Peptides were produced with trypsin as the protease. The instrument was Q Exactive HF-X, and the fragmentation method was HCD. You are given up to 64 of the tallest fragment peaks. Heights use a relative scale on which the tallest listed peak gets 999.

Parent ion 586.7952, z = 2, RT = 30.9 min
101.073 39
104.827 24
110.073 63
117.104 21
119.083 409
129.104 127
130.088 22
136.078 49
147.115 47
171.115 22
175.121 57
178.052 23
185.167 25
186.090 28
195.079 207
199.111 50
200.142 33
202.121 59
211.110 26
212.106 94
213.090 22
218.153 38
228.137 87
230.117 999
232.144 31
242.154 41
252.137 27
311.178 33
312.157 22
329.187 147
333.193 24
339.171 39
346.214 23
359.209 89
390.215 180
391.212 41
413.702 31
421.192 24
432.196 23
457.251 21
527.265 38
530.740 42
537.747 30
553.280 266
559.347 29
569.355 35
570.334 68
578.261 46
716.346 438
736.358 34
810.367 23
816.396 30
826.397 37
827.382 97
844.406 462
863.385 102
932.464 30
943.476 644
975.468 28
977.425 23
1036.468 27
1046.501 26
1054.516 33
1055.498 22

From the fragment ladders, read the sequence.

Converting the precursor at m/z 586.7952 (2+) to neutral mass gives 1171.576 Da.

Take water plus a proton (19.018) as the start and read the y series from the C-terminus:
y1 175.121: +156.103 = R
y2 232.144: +57.023 = G
y3 333.193: +101.049 = T
y4 390.215: +57.022 = G
y5 553.280: +163.065 = Y
y6 716.346: +163.066 = Y
y7 844.406: +128.060 = Q
y8 943.476: +99.070 = V
Last y ion to whole peptide (MH+): 229.11 = tentatively Q + T, order unknown

The b series goes from the N-terminus, and its starting value is a proton (1.007):
b2 230.117: +229.110 = tentatively Q + T, order unknown
b3 329.187: +99.070 = V
b4 457.251: +128.064 = Q

Reading, N- to C-terminus: [gap 229.110]VQYYGTGR (unresolved stretches are given as masses).

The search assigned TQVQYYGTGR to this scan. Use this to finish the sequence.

Gap 229.110 -> TQ (229.106)
Calculated mass 1171.562 Da; observed 1171.576 Da.

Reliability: 99%
What each peak is: 230.12 (b2); 943.48 (y8); 844.41 (y7); 716.35 (y6); 553.28 (y5); 390.22 (y4); 329.19 (b3); 827.38 (y7-NH3); 212.11 (b2-H2O); 228.14 (QV internal); 202.12 (a2); 175.12 (y1); 136.08 (immonium Y); 101.07 (immonium Q); 527.27 (y9-H2O^2); 826.40 (y7-H2O); 200.14 (QV-CO internal); 311.18 (b3-H2O); 1054.52 (y9-NH3); 413.70 (y7-H2O^2); 232.14 (y2); 333.19 (y3); 213.09 (b2-NH3); 312.16 (b3-NH3); 457.25 (b4)